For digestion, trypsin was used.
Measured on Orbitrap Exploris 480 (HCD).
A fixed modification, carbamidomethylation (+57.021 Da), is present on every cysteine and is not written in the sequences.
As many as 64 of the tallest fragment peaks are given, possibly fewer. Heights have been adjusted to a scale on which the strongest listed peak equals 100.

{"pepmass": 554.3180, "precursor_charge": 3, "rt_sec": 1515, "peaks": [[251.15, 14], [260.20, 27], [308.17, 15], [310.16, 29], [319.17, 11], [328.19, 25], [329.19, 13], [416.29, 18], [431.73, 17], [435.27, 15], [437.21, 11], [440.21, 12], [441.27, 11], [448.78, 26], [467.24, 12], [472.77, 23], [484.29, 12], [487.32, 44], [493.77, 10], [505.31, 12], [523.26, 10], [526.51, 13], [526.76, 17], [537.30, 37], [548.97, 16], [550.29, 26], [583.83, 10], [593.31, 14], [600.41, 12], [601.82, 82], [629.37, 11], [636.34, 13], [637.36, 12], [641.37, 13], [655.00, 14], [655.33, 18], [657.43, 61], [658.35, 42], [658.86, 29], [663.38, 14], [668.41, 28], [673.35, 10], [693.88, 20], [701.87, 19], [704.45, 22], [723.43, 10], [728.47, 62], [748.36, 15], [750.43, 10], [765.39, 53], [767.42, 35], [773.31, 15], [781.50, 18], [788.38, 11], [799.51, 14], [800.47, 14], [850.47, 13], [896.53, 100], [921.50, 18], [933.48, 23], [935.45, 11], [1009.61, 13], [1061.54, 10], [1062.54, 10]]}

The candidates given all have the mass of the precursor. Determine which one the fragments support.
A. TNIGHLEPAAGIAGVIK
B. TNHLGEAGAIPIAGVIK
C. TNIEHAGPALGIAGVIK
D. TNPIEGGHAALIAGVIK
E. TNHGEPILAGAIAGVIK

Chosen: A (TNIGHLEPAAGIAGVIK). How many b and y ions does each candidate match? 17 for A, 7 for B, 8 for C, 6 for D and 11 for E.

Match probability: 99%
Assigned peaks: 260.20 = y(2); 416.29 = y(4); 487.32 = y(5); 600.41 = y(6); 657.43 = y(7); 728.47 = y(8); 799.51 = y(9); 448.78 = y(10)++; 723.43 = y(15)++; 329.19 = b(3); 523.26 = b(5); 636.34 = b(6); 765.39 = b(7); 431.73 = b(8)++; 933.48 = b(9); 467.24 = b(9)++; 1061.54 = b(11); 629.37 = y(13)-H2O++; 748.36 = b(7)-NH3; 308.17 = internal IGH; 437.21 = internal GHLE; 1062.54 = b(11) isotope